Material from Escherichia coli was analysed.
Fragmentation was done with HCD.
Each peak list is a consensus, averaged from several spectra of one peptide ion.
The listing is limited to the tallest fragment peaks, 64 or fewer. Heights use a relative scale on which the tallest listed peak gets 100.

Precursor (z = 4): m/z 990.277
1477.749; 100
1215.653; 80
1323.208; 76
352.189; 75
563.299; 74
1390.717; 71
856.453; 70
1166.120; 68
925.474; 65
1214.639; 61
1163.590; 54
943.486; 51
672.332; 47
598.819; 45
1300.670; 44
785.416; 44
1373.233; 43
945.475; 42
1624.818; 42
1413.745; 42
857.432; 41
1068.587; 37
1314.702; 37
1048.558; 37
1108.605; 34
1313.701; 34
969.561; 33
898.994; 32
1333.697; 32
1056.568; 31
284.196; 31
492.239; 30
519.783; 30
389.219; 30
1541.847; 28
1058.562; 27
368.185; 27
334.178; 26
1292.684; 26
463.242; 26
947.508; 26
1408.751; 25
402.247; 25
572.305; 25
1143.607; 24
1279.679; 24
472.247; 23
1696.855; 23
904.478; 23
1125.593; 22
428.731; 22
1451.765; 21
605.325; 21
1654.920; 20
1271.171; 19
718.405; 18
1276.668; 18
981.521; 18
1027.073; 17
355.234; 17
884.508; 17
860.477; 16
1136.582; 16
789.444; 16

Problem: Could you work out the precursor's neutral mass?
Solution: With 1.00728 as the proton mass, (m/z − 1.00728) × 4 = 3957.079 Da.

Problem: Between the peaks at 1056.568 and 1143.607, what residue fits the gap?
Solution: Taking the difference yields 87.039, in agreement with serine (S), residue mass 87.032.

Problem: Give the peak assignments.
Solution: 402.25 -> y3+ | 945.48 -> y8+ | 1058.56 -> y9+ | 1300.67 -> y11+ | 1413.75 -> y12+ | 1541.85 -> y13+ | 1654.92 -> y14+ | 884.51 -> y15++ | 969.56 -> y17++ | 1027.07 -> y18++ | 1108.61 -> y19++ | 1166.12 -> y20++ | 1215.65 -> y21++ | 1279.68 -> y22++ | 1323.21 -> y23++ | 1451.77 -> y26++ | 672.33 -> b6+ | 785.42 -> b7+ | 856.45 -> b8+ | 428.73 -> b8++ | 943.49 -> b9+ | 472.25 -> b9++ | 1056.57 -> b10+ | 1143.61 -> b11+ | 572.31 -> b11++ | 1214.64 -> b12+ | 1313.70 -> b13+ | 1271.17 -> y22-NH3++ | 925.47 -> b9-H2O+ | 463.24 -> b9-H2O++ | 519.78 -> b10-H2O++ | 1125.59 -> b11-H2O+ | 563.30 -> b11-H2O++ | 598.82 -> b12-H2O++ | 284.20 -> int GII | 1314.70 -> b13+ isotope

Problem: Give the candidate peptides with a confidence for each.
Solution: RAITDDIASLSAVSQVDYDGIILKLNQLSNQVDNLR, probability 99%

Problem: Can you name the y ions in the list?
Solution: y3, y8, y9, y11, y12, y13, y14, y15, y17, y18, y19, y20, y21, y22, y23 and y26.